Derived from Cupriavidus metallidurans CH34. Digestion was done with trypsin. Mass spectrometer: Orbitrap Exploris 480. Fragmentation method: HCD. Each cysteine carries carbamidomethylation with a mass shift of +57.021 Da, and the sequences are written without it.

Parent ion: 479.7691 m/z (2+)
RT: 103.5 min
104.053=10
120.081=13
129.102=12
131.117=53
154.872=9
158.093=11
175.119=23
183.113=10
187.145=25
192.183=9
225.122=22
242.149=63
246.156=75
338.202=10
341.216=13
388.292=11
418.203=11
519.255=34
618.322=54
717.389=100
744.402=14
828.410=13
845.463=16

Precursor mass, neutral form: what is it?
First m/z − 1.00728, then × 2: 957.524 Da.

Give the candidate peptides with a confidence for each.
LQVVTGDAR (confidence 0.99)

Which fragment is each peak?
[(158.093, "y1-NH3"), (175.119, "y1"), (225.122, "b2-NH3"), (242.149, "b2"), (246.156, "y2"), (341.216, "b3"), (418.203, "y4"), (519.255, "y5"), (618.322, "y6"), (717.389, "y7"), (828.410, "y8-NH3")]